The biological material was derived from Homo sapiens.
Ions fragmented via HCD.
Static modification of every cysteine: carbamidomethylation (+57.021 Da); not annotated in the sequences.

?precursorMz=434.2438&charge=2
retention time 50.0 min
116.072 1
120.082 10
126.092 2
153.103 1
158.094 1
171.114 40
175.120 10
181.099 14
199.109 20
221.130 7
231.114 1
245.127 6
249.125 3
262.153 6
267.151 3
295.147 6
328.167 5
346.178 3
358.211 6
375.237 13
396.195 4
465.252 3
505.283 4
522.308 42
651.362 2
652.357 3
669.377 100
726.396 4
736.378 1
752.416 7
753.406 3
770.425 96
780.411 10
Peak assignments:
| m/z | ion |
|---|---|
| 175.120 | y(1) |
| 262.153 | y(2) |
| 375.237 | y(3) |
| 522.308 | y(4) |
| 669.377 | y(5) |
| 770.425 | y(6) |
| 199.109 | b(2) |
| 346.178 | b(3) |
| 158.094 | y(1)-NH3 |
| 245.127 | y(2)-NH3 |
| 358.211 | y(3)-NH3 |
| 505.283 | y(4)-NH3 |
| 651.362 | y(5)-H2O |
| 652.357 | y(5)-NH3 |
| 752.416 | y(6)-H2O |
| 753.406 | y(6)-NH3 |
| 181.099 | b(2)-H2O |
| 328.167 | b(3)-H2O |
| 171.114 | a(2) |
| 221.130 | internal-TF-CO |
| 231.114 | internal-TF-H2O |
| 249.125 | internal-TF |
| 267.151 | internal-FF-CO |
| 295.147 | internal-FF |
| 396.195 | internal-TFF |
| 120.082 | Imm-F |
Sequences that fit: {"PTFFLSR": "99%"}
Modifications: none | Chemical formula: C42H62N10O10 | Calculated mass: 866.4650 Da | Mass error: +9.2 ppm | Share of listed intensity explained: 95% | Neutral mass: 866.473 Da | Order taken from the database: none